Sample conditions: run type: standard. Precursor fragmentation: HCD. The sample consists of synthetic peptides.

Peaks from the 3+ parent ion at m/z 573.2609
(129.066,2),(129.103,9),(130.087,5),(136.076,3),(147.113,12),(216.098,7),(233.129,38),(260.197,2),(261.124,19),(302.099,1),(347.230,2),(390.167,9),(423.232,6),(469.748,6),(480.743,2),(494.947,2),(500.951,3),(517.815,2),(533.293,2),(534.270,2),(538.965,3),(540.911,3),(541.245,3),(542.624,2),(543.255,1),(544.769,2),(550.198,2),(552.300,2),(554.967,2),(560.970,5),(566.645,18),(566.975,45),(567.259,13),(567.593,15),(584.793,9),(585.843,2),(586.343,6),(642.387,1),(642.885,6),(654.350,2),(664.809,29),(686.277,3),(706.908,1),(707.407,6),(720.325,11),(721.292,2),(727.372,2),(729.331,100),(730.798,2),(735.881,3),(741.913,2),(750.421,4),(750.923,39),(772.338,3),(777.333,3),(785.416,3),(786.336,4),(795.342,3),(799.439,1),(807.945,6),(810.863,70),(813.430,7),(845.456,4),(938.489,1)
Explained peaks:
  147.113 y1 +K
  260.197 y2 +L
  347.230 y3 +S
  938.489 y8
  469.748 y8 2+
  534.270 y9 2+ +E
  584.793 y10 2+ +T
  664.809 y11 2+ +C[Carbamidomethyl]
  729.331 y12 2+ +E
  810.863 y13 2+ +Y
  540.911 y13 3+
  261.124 b2 +PY
  390.167 b3 +E
  550.198 b4 +C[Carbamidomethyl]
  686.277 b11 2+
  786.336 b13 2+ +SL
  129.103 y1-H2O
  130.087 y1-NH3
  720.325 y12-H2O 2+
  777.333 b13-H2O 2+
  233.129 a2
  567.259 precursor-H2O 3+
  136.076 imm. Y
  541.245 y13 3+ 13C
  567.593 precursor-H2O 3+ 13C
Leading candidate: PYEC[Carbamidomethyl]TEC[Carbamidomethyl]GRAFSLK
Posterior probability: 0.99
Modifications: carbamidomethylation on C4 and carbamidomethylation on C7 | Theoretical neutral mass: 1716.7600 Da | Intensity explained: 64% | Bonds covered: 9 of 13 | Order not shown by the fragments: C7-F11